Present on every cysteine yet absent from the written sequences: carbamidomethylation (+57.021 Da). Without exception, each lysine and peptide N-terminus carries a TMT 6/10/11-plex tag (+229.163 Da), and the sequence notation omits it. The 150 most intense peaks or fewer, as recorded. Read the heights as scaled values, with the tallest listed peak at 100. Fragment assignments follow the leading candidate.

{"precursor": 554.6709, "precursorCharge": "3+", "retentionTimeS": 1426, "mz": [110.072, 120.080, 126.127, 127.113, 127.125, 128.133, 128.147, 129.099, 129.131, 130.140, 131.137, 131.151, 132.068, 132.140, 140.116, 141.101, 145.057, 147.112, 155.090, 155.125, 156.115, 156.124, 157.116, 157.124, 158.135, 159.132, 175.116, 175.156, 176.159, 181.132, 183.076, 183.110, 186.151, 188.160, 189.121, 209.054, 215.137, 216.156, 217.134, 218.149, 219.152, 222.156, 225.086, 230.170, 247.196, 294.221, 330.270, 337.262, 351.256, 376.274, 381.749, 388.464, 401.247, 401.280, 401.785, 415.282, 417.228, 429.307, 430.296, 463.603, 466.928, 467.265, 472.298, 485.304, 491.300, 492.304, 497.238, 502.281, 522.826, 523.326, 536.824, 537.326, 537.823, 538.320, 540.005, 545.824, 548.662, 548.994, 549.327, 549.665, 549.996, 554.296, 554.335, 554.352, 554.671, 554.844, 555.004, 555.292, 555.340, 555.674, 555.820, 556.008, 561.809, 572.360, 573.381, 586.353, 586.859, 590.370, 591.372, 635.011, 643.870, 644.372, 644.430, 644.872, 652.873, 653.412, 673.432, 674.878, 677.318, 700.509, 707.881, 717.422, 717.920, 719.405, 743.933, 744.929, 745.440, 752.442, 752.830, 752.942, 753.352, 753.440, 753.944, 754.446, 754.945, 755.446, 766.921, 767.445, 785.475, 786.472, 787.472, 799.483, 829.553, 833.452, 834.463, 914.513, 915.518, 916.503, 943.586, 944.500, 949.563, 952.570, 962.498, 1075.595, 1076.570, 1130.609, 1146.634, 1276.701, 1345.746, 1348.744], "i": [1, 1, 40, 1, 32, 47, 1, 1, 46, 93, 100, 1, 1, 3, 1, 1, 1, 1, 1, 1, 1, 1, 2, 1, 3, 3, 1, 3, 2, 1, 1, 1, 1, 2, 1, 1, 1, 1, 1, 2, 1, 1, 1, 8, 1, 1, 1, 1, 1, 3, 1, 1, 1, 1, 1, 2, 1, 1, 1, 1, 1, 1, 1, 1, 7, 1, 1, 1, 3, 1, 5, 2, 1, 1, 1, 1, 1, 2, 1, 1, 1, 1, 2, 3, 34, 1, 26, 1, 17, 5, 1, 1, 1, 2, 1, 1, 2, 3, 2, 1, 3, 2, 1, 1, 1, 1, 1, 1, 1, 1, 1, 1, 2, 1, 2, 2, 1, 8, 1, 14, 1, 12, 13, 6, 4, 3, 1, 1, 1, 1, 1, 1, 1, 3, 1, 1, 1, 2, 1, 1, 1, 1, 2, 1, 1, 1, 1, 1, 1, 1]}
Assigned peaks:
mz,ion
376.27,y1 +K
491.30,y2 +D
590.37,y3 +V
719.41,y4 +E
833.45,y5 +N
417.23,y5(2+)
962.50,y6 +E
1075.60,y7 +L
294.22,b1(2+) +K
700.51,b2 +L
829.55,b3 +E
415.28,b3(2+)
943.59,b4 +N
472.30,b4(2+)
536.82,b5(2+) +E
586.35,b6(2+) +V
643.87,b7(2+) +D
572.36,y3-H2O
944.50,y6-H2O
548.66,prec-H2O(3+)
548.99,prec-NH3(3+)
554.67,prec(3+)
230.17,tag ion
126.13,tag reporter
127.13,tag reporter
128.13,tag reporter
129.13,tag reporter
130.14,tag reporter
131.14,tag reporter
131.15,tag reporter
132.14,tag reporter iso1
492.30,y2 iso1
537.33,b5(2+) iso1
537.82,b5(2+) iso2
549.33,prec-NH3(3+) iso1
549.67,prec-NH3(3+) iso2
550.00,prec-NH3(3+) iso3
555.00,prec(3+) iso1
555.34,prec(3+) iso2
555.67,prec(3+) iso3
591.37,y3 iso1
644.37,b7(2+) iso1
644.87,b7(2+) iso2
Match: KLENEVDK (99%)
Precursor error: -3.6 ppm | Bonds covered: 7 of 7 | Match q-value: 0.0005 | Neutral mass: 1660.991 Da | Order not shown by the fragments: none

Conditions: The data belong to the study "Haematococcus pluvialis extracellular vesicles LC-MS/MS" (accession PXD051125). Recorded for this sample: organism: Haematococcus pluvialis; material: extracellular vesicles from culture medium; treatment: high light (350 µmol/m2/s) and sodium acetate (45 mM) stress; extract: exosome protein extraction kit, tryptic peptides; method: TMT labelling, HPLC fractionation, LC-MS/MS. The peptides come from proteins digested with trypsin.